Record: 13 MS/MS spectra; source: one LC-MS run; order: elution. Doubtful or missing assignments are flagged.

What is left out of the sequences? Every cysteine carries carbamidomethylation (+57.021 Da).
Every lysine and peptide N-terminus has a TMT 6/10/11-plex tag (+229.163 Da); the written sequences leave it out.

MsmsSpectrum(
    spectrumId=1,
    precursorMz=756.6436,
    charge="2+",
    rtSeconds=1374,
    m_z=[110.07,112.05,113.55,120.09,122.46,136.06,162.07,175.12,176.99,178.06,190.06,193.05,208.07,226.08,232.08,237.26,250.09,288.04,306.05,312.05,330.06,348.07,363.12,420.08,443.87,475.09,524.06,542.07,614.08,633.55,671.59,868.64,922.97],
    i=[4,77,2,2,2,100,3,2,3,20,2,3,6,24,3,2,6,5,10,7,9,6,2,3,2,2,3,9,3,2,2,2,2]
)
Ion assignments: no ion series assigned
Candidate peptides: no peptide assigned

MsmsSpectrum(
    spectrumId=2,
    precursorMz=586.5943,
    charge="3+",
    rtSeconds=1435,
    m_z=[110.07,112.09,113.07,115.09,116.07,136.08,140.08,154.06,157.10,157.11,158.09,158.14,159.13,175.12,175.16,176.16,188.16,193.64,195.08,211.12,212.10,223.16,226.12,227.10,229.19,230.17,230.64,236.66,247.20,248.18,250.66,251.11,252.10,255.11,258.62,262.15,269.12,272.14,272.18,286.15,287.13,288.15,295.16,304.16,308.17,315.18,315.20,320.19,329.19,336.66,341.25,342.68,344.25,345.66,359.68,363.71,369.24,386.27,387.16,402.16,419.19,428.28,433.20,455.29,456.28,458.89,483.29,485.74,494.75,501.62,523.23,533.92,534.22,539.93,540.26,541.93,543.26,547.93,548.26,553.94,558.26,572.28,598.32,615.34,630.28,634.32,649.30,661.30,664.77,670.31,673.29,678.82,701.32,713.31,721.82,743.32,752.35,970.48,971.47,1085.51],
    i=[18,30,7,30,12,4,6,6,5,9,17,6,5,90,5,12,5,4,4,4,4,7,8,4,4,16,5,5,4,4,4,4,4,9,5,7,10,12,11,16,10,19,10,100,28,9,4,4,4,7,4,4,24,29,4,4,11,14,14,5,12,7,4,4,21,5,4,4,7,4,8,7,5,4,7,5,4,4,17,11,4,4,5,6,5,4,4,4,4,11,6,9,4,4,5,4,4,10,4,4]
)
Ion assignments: 175.12: y1; 304.16: y2; 419.19: y3; 288.15: y4 2+; 345.66: y5 2+; 386.27: b1; 193.64: b1 2+; 157.11: y1-H2O; 158.09: y1-NH3; 286.15: y2-H2O; 287.13: y2-NH3; 402.16: y3-NH3; 558.26: y4-NH3; 673.29: y5-NH3; 336.66: y5-H2O 2+; 455.29: b2-H3PO4; 320.19: b4-H3PO4 2+; 363.71: b5-H3PO4 2+; 970.48: b7-H3PO4; 485.74: b7-H3PO4 2+; 1085.51: b8-H3PO4; 543.26: b8-H3PO4 2+; 678.82: b10-H3PO4 2+; 553.94: p-H3PO4 3+; 272.14: int. DR; 387.16: int. DDR; 112.09: immonium R-NH3; 230.17: whole tag
Candidate peptides: {"RS[Phospho]PSSEDDRDER": 0.45, "RSPS[Phospho]SEDDRDER": 0.30, "RSPSS[Phospho]EDDRDER": 0.20}
Too few site-determining ions to place the modification firmly.

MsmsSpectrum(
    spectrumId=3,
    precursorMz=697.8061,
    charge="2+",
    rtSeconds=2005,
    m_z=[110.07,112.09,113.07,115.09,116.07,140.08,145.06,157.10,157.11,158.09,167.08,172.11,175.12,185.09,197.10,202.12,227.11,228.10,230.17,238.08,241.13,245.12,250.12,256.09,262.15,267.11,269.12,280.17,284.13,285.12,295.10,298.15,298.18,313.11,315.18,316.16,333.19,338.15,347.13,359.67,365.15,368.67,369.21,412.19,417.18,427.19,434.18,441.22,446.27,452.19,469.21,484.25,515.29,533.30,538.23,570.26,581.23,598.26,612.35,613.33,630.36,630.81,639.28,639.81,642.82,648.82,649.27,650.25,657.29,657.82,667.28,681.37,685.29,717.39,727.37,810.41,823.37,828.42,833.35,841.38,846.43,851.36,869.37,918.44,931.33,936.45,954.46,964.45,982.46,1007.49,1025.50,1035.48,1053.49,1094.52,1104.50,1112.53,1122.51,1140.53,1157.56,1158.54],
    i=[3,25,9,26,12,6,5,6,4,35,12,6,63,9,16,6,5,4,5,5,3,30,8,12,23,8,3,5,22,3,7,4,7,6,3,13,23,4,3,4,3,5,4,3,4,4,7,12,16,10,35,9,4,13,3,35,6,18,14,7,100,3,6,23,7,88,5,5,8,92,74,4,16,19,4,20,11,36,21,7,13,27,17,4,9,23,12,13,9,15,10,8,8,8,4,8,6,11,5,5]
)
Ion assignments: no ion series assigned
Candidate peptides: not identified

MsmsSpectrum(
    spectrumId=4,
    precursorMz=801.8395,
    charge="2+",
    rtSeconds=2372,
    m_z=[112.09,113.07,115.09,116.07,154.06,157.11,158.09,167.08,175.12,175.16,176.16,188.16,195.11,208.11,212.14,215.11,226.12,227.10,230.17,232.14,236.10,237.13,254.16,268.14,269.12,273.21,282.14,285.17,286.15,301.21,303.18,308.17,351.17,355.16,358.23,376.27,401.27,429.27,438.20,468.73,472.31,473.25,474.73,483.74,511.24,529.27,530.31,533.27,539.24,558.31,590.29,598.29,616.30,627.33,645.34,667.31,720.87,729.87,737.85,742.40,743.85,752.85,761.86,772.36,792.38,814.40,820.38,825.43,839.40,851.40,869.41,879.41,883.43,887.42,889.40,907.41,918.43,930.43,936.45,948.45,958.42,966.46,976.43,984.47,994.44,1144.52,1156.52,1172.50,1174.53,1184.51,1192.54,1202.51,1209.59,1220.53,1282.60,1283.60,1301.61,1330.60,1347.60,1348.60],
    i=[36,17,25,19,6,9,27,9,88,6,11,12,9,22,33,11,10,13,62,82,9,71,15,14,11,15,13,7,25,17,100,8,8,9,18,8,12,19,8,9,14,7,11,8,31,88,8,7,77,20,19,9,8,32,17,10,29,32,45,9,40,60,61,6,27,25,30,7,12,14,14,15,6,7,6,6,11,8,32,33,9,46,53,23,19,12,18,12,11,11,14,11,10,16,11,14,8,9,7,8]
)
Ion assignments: 175.12: y1; 301.21: b1; 429.27: b2; 558.31: b3; 645.34: b4; 792.38: b5; 157.11: y1-H2O; 158.09: y1-NH3; 627.33: b4-H2O; 273.21: a1; 401.27: a2; 530.31: a3; 112.09: immonium R-NH3; 230.17: whole tag
Candidate peptides: {"AQESM[Oxidation]CTEDMR": 0.45}

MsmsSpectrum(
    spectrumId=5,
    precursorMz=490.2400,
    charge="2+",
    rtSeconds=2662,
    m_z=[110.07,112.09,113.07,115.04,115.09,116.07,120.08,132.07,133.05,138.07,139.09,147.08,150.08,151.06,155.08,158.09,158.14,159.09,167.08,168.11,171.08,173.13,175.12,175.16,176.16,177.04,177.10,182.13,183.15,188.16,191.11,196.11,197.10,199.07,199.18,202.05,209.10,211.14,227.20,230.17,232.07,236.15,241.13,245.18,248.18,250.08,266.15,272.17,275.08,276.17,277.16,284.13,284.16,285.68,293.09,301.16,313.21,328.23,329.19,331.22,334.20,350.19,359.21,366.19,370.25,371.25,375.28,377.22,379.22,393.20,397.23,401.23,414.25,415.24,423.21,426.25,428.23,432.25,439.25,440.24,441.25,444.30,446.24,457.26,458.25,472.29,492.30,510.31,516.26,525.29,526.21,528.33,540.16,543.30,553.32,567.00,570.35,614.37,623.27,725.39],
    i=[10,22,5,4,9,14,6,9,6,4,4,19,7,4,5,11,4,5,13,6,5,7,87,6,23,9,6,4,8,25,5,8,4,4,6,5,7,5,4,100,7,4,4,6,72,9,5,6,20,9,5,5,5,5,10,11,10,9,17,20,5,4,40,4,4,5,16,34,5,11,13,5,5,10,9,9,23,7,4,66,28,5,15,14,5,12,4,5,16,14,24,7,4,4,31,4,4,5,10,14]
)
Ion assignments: no ion series assigned
Candidate peptides: unassigned

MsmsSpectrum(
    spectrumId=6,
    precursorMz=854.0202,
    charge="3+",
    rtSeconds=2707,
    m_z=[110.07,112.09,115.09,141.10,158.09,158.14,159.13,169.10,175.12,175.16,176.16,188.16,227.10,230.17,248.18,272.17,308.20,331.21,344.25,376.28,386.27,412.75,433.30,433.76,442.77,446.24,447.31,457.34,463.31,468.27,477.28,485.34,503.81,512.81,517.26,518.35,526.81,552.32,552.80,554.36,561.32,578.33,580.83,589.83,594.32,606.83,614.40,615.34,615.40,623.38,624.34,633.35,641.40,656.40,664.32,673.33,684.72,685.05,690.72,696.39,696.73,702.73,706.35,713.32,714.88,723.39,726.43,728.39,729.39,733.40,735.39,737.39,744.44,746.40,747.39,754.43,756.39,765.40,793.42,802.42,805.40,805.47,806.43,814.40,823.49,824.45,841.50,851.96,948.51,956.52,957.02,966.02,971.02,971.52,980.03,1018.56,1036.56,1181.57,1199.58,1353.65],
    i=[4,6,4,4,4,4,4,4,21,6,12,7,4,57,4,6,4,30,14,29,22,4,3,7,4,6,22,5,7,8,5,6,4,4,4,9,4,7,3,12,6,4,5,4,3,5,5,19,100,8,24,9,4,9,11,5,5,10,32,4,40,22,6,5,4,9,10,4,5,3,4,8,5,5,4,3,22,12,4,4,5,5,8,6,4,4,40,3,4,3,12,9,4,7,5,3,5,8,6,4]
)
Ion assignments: no ion series assigned
Candidate peptides: unassigned

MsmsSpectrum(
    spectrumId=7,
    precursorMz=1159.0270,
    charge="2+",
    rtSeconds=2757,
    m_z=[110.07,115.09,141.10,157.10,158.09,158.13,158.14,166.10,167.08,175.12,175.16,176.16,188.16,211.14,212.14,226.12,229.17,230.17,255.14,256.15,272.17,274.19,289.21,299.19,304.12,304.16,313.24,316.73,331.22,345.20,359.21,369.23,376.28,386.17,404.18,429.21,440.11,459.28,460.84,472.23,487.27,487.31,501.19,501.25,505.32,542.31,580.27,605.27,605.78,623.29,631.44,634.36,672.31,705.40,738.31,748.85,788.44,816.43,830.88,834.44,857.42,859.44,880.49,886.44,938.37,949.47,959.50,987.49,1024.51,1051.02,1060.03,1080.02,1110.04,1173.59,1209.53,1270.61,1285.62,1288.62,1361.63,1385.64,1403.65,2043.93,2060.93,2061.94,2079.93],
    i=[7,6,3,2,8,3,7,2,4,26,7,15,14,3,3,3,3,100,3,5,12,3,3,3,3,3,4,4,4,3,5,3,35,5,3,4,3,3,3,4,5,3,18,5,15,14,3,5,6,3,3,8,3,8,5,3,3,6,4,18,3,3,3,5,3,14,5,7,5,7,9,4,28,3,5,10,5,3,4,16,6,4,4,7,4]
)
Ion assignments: no ion series assigned
Candidate peptides: not identified

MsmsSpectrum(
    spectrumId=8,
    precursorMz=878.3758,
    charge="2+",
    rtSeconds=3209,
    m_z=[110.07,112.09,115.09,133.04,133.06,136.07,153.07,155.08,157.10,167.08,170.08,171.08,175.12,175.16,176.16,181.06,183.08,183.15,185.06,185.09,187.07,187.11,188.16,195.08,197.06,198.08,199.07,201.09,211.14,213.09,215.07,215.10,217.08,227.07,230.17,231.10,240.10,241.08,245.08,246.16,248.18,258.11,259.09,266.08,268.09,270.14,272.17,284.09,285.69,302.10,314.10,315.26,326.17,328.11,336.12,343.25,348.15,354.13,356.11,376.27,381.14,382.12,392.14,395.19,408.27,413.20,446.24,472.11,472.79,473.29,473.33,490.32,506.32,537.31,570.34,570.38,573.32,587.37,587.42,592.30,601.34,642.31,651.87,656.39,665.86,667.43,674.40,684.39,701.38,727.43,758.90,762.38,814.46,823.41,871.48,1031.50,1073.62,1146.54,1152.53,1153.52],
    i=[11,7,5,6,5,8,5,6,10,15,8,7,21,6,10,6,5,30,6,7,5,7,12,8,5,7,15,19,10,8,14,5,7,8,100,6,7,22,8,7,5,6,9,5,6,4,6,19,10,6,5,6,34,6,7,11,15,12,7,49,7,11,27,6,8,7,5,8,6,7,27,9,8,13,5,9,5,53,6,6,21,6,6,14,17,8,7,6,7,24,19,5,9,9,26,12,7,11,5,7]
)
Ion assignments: no ion series assigned
Candidate peptides: no peptide assigned

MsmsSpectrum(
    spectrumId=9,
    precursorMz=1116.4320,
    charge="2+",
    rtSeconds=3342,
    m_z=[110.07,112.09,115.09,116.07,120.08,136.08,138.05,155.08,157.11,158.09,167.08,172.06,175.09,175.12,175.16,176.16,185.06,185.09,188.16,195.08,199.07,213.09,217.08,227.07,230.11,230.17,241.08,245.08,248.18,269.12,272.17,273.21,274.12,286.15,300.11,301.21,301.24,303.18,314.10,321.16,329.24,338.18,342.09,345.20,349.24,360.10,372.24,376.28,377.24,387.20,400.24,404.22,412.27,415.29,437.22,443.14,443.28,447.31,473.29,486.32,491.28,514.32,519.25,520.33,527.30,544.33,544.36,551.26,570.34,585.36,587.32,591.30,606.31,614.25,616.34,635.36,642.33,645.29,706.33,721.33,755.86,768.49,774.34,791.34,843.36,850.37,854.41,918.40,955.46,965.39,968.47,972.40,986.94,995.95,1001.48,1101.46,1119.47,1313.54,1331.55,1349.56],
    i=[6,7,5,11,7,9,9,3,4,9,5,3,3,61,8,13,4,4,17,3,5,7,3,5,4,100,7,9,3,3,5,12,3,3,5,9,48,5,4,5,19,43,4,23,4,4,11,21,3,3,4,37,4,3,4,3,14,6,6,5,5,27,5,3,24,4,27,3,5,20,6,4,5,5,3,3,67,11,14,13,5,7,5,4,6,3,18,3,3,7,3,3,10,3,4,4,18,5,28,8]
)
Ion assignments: no ion series assigned
Candidate peptides: not identified

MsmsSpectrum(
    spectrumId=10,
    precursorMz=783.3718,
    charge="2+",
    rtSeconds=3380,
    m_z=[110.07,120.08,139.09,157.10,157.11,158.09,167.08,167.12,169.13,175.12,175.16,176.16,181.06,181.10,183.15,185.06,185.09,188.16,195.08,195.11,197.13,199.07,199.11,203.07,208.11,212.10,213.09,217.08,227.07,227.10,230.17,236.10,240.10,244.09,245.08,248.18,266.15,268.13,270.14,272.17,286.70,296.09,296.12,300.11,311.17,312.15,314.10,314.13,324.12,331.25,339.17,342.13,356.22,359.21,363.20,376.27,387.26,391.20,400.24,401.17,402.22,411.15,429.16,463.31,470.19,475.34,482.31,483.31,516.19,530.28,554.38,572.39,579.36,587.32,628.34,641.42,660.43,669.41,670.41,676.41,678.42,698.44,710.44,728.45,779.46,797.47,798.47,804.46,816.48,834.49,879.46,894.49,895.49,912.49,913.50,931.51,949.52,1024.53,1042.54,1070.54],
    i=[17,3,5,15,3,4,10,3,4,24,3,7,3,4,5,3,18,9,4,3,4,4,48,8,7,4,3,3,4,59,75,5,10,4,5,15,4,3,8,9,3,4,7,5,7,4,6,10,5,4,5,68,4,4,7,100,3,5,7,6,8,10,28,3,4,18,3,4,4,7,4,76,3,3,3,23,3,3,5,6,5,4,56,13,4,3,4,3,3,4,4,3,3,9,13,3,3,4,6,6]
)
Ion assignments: no ion series assigned
Candidate peptides: unknown

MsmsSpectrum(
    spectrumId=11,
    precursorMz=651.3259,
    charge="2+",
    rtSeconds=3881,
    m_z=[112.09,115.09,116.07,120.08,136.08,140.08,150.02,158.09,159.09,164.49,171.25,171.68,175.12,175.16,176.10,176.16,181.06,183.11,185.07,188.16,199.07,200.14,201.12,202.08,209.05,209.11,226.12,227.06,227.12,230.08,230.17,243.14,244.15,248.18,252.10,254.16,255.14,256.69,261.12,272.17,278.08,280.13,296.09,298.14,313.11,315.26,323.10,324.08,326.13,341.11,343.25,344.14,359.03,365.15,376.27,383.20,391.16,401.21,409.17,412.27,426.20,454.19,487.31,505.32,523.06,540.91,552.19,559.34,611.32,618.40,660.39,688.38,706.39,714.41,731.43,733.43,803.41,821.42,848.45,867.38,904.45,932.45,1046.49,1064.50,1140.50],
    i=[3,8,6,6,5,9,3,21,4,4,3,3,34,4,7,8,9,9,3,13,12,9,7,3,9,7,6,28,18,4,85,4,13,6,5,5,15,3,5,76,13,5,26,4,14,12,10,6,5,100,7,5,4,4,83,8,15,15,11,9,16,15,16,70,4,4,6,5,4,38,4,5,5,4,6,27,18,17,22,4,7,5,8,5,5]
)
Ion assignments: no ion series assigned
Candidate peptides: unidentified

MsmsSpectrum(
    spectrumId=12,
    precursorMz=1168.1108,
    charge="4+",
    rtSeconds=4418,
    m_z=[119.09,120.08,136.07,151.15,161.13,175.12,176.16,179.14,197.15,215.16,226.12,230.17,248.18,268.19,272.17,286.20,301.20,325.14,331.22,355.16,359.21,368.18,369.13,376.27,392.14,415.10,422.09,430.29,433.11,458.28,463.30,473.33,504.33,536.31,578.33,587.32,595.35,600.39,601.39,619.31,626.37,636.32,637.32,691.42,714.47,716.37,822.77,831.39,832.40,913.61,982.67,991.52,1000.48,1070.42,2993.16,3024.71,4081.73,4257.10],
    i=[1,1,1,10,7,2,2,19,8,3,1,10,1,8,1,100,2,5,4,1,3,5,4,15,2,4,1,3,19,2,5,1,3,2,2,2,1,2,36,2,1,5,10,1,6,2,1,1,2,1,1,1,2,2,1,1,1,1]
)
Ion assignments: no ion series assigned
Candidate peptides: not identified

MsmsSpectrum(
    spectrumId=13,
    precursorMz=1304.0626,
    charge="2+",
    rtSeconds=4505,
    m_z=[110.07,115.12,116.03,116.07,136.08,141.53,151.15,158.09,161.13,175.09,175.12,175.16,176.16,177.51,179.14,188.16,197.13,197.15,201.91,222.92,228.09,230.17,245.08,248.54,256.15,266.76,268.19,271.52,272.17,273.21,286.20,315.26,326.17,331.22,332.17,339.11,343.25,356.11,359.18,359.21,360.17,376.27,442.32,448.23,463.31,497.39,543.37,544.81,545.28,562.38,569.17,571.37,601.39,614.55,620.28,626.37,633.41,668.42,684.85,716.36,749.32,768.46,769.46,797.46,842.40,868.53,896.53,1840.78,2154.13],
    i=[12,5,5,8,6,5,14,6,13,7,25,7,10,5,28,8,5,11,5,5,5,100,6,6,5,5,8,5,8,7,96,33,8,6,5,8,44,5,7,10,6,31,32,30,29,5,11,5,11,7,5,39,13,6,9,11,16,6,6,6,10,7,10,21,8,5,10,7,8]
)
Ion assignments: no ion series assigned
Candidate peptides: no peptide assigned

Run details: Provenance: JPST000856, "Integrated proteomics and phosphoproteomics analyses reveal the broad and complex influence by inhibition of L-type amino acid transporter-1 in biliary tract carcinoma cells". The sample was sourced from Homo sapiens. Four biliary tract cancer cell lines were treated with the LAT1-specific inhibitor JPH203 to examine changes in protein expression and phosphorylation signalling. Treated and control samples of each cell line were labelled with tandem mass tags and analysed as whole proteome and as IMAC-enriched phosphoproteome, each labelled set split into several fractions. The sample: strain: KKU-100; material: biliary tract cancer cells; extract: IMAC phosphopeptide enrichment. Proteins were digested with trypsin. Instrument used: Q Exactive.